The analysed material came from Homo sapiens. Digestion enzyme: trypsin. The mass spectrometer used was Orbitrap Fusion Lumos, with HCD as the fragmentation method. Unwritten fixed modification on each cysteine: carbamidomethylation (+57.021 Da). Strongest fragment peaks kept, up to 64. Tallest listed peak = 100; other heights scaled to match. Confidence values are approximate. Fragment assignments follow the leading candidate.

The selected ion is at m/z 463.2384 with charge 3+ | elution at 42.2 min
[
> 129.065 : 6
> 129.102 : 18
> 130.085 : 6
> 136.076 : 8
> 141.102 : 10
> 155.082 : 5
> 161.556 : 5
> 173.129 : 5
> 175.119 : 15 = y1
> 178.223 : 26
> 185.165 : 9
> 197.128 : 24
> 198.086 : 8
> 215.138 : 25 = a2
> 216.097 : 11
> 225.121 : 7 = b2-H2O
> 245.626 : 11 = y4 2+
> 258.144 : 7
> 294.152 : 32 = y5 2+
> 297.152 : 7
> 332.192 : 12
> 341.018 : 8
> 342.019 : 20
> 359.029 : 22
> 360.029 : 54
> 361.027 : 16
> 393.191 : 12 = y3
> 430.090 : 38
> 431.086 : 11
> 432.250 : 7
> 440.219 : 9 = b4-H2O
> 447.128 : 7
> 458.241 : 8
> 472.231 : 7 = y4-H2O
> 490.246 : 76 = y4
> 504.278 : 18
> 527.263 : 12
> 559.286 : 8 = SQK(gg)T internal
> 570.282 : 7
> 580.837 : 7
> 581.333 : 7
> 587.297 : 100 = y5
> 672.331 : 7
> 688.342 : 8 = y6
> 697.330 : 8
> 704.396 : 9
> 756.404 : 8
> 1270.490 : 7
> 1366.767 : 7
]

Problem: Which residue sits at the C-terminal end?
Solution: R, that is, arginine.

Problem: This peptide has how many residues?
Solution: Residues: 11.

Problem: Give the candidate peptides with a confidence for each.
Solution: ELSQK(gg)TPPSMR [confident]

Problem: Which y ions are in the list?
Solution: y1, y3, y4, y5 and y6.

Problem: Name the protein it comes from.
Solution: Actin-like protein 6A (ACTL6A, O96019), residues 367 to 377 (other genes whose proteins hold it: 1).

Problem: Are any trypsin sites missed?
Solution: No missed cleavages.

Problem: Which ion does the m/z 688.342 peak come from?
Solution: The peak at m/z 688.342 comes from y6, that is, the last 6 residues (TPPSMR), charge 1+.